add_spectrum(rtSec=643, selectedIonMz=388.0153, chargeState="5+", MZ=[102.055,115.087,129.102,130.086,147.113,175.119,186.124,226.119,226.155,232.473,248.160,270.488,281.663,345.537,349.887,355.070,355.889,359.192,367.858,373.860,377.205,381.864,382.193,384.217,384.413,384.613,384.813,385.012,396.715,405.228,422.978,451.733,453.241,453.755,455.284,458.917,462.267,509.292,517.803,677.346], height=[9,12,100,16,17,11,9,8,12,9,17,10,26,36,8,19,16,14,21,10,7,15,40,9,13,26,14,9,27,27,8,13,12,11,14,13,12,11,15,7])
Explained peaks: 147.113: y1 +K | 248.160: y2 +T | 377.205: y3 +E | 281.663: y5^2 +GK | 677.346: y6 +D | 451.733: y8^2 +PQ | 232.473: b5^3 | 405.228: b6^2 +N | 270.488: b6^3 | 453.755: b7^2 +P | 517.803: b8^2 +K | 345.537: b8^3 | 458.917: b11^3 +PQD | 129.102: y1-H2O | 130.086: y1-NH3 | 359.192: y3-H2O | 226.155: b3-H2O^2 | 396.715: b6-NH3^2 | 509.292: b8-NH3^2 | 384.413: precursor-H2O^5 | 384.613: precursor-NH3^5 | 186.124: internal GK | 226.119: internal PQ | 102.055: imm(E) | 384.813: precursor-NH3^5 M+1 | 385.012: precursor-NH3^5 M+2
Leading candidate: RRRPENPKPQDGKETK
Confidence in the match: almost certain
Mods: none; Mass error: +0.1 ppm; Source protein: Y-box-binding protein 1 (YBX1, P67809); Protein's organism: Homo sapiens; Observed mass: 1935.040 Da

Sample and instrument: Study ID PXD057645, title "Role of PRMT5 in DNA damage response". The sample was obtained from Homo sapiens. Proteolytic enzyme: trypsin. Peptides were fragmented with HCD and the spectra were recorded on Orbitrap Exploris 240.